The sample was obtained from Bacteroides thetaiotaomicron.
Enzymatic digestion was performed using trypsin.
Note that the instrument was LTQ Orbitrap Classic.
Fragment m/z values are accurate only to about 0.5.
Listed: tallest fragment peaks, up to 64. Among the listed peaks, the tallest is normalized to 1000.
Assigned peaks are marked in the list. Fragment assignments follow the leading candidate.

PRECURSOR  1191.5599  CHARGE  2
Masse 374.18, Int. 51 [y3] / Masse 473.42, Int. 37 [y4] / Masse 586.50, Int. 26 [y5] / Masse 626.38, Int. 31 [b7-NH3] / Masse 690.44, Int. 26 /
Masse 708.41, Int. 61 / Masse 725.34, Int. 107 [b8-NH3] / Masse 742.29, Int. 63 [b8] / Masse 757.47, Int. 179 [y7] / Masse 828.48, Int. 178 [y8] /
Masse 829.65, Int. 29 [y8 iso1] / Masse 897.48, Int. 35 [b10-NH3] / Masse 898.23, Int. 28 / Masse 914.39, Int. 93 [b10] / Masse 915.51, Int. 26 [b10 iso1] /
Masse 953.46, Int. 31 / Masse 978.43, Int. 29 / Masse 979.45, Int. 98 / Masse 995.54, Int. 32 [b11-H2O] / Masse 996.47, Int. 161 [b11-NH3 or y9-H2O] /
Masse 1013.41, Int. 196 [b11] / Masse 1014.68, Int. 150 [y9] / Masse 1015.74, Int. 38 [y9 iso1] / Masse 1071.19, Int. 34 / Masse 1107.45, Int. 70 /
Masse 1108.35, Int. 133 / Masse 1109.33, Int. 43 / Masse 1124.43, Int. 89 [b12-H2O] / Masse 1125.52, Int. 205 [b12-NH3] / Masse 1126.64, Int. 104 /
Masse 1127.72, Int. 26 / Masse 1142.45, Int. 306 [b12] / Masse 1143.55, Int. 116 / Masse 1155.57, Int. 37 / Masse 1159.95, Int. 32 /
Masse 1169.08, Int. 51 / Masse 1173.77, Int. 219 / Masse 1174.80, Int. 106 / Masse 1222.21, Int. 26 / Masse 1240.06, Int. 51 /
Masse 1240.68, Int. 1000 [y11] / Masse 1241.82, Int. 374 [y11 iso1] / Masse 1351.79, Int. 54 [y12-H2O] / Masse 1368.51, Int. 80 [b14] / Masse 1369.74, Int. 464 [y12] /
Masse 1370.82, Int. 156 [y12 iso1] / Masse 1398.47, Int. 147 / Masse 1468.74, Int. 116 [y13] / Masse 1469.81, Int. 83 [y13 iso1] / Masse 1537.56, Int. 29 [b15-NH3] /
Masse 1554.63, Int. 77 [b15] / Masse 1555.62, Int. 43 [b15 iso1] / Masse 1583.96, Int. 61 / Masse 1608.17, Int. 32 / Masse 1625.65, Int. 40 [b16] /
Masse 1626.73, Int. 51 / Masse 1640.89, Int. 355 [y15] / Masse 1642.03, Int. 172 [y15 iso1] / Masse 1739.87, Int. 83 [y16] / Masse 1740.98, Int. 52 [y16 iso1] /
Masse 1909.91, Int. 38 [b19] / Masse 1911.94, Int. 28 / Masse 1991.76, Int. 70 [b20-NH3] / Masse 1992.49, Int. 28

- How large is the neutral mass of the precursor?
  The value is 2381.105 Da, the product of (m/z − 1.00728) and 2.

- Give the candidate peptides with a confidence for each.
  AGNDNGNVGDVEPEWAGNLVAQR
Conf.: 99%

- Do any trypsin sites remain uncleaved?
  No site was missed.